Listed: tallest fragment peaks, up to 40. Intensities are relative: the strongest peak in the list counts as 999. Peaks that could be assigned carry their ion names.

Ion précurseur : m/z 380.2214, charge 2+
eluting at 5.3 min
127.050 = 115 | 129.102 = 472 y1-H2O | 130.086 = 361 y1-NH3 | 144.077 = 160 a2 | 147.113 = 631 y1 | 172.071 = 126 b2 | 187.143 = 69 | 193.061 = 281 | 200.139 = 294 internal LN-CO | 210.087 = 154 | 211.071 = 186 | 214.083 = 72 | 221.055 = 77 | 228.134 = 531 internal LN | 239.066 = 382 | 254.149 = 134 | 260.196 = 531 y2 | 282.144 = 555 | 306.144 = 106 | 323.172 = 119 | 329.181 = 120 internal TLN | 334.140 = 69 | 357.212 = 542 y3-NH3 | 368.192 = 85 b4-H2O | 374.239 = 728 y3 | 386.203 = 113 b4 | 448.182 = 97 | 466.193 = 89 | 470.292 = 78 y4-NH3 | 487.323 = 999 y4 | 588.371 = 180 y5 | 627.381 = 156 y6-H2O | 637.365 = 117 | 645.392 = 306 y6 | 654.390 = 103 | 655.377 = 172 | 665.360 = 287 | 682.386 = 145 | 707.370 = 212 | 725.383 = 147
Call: NGTLNIK
Probability: 99%
Not ruled out: none close
Modified residues: none
Calculated monoisotopic mass: 758.4287 Da
Matched intensity: 63%
Bond coverage: 6 of 6
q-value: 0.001
Measured neutral mass: 758.428 Da
Order taken from the database: none

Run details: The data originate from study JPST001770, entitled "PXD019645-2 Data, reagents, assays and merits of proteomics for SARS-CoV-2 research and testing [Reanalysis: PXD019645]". Cell line proteomes, deep-scale with peptide fractionation; LC-MS/MS on an Orbitrap Fusion Lumos; reanalysed with MaxQuant. The peptides result from digestion with trypsin. Acquisition instrument: Orbitrap Fusion Lumos.